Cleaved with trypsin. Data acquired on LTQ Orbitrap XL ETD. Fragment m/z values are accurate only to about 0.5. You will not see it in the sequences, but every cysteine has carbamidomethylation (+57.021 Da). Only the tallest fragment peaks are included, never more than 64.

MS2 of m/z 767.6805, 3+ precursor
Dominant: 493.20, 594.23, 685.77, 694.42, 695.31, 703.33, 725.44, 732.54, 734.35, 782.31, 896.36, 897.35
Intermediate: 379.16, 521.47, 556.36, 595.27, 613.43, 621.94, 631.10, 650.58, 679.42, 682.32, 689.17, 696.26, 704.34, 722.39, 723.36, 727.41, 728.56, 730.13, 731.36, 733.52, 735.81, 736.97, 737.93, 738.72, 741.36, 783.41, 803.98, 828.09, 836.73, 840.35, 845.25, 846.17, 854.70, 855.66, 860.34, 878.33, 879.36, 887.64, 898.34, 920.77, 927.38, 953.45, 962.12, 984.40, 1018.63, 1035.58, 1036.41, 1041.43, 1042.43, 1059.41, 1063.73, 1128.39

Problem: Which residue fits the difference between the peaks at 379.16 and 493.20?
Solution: That is a gap of 114.04, so it matches asparagine (N) (residue mass 114.04).

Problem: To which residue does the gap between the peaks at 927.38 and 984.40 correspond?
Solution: Here the gap is 57.02, a match for glycine (G) with its residue mass of 57.02.

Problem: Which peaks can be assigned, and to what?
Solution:
y3 +FGR: 379.16
y4 +N: 493.20
y5 +T: 594.23
y6 +T: 695.31
y7 +S: 782.31
y8 +N: 896.36
y9 +Y: 1059.41
y14 2+: 731.36
b6: 682.32
b8 +AS: 840.35
b9 +S: 927.38
b10 +G: 984.40
b11 +G: 1041.43
b11 2+: 521.47
b12 +S: 1128.39
b14 2+ +NY: 703.33
b16 2+ +NS: 803.98
b20 2+: 1035.58
y8-H2O: 878.33
y8-NH3: 879.36
b14-H2O 2+: 694.42
b13 2+ or y11-H2O 2+: 621.94
b19 2+ or y19-H2O 2+: 962.12
y5 isotope: 595.27
y6 isotope: 696.26
y7 isotope: 783.41
y8 isotope: 897.35

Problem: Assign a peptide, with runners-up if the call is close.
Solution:
1) FRGYTGASSGGSNYNSTTNFGR	0.99

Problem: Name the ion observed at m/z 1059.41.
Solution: The m/z 1059.41 peak is y9, meaning the last 9 residues (YNSTTNFGR), charge 1+.